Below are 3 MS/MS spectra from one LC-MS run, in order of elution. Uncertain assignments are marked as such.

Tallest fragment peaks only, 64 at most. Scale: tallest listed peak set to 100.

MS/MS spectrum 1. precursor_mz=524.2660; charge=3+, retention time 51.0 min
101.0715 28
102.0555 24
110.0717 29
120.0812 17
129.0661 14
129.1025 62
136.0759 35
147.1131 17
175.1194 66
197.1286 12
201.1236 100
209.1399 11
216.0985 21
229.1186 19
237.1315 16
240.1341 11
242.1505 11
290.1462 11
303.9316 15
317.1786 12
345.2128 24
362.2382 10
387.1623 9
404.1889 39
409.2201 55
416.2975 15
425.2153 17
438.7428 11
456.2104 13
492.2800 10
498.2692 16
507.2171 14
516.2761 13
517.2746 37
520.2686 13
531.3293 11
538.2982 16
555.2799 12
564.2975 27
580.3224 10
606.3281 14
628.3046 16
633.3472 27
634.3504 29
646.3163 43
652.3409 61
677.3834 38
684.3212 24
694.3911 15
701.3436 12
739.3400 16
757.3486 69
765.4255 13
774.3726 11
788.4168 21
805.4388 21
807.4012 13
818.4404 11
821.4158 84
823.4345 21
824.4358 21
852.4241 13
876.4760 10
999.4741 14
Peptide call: TNEKVELQ[Ammonia-loss]ELNDR
How sure: 35%
Next best: none close
Labelled peaks: y1 (175.1194), y2 (290.1462), y3 (404.1889), y4 (517.2746), y5 (646.3163), y6 (757.3486), y8 (999.4741), b2 (216.0985), b6 (701.3436), y3-NH3 (387.1623), y5-H2O (628.3046), y6-H2O (739.3400), y7-H2O (852.4241), b4-NH3 (456.2104), b5-NH3 (555.2799), b6-NH3 (684.3212), immonium E (102.0555)

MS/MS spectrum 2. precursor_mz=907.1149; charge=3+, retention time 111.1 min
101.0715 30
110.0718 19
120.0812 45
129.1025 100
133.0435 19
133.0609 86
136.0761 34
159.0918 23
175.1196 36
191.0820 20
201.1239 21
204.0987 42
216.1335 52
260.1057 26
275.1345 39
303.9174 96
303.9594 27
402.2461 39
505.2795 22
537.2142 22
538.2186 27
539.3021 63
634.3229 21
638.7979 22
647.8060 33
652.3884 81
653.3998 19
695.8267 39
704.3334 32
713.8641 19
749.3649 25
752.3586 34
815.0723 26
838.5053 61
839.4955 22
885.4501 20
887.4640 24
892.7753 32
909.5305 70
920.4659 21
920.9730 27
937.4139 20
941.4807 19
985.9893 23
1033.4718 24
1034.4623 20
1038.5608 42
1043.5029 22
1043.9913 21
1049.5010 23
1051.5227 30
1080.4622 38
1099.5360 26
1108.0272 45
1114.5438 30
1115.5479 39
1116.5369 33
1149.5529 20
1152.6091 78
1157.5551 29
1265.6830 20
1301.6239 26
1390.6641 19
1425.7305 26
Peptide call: [Carbamyl]-FSKVEDMAELTC[Carbamidomethyl]LNEASVLHNLR
How sure: 80%
Next best: none close
Labelled peaks: y1 (175.1196), y3 (402.2461), y4 (539.3021), y5 (652.3884), y7 (838.5053), y8 (909.5305), y9 (1038.5608), y10 (1152.6091), y11 (1265.6830), y12 (1425.7305), y16^2+ (920.4659), y17^2+ (985.9893), y18^2+ (1043.5029), y19^2+ (1108.0272), y20^2+ (1157.5551), b1 (191.0820), b4 (505.2795), b5 (634.3229), b9 (1080.4622), b11^2+ (647.8060), b18^2+ (1034.4623), y19-NH3^2+ (1099.5360), b2-H2O (260.1057), b11-H2O^2+ (638.7979), internal SK (216.1335), immonium H (110.0718), immonium F (120.0812), immonium C(cam) (133.0435), y16^2+ 13C (920.9730)

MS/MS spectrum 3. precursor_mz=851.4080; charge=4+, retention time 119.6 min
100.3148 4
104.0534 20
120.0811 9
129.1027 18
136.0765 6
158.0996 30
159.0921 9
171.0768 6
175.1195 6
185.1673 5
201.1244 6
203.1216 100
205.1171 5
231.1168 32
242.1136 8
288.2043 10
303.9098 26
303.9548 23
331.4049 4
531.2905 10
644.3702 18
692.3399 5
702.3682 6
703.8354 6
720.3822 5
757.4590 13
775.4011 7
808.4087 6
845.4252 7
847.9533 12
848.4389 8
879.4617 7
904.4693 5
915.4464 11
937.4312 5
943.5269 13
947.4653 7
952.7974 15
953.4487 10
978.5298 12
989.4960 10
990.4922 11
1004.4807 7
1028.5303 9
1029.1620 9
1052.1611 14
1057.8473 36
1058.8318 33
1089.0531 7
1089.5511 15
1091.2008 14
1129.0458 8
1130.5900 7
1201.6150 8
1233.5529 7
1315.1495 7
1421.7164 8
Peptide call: MVSDINN[Deamidated]GWQHLEQAEKGYEEWLLNEIR
How sure: 50%
Next best: MVSDINNGWQHLEQ[Deamidated]AEKGYEEWLLNEIR, probability 20%; MVSDIN[Deamidated]NGWQHLEQAEKGYEEWLLNEIR, probability 10%; MVSDINNGWQ[Deamidated]HLEQAEKGYEEWLLNEIR, probability 5%
Localization is not certain.
Labelled peaks (best match): y1 (175.1195), y2 (288.2043), y4 (531.2905), y5 (644.3702), y6 (757.4590), y7 (943.5269), y9 (1201.6150), y11 (1421.7164), y12^2+ (775.4011), y18^2+ (1129.0458), y25^3+ (1029.1620), y27^3+ (1091.2008), b2 (231.1168), a2 (203.1216), immonium M (104.0534), immonium Y (136.0765), immonium W (159.0921)

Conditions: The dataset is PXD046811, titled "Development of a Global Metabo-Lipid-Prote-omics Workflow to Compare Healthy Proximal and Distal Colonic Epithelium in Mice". The sample was sourced from Mus musculus. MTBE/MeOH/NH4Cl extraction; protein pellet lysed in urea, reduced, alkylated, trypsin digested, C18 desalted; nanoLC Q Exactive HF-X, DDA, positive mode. Sample details: genotype: wild type; health: healthy. Digested with trypsin. Tandem mass spectra were obtained on Q Exactive HF-X by means of HCD fragmentation.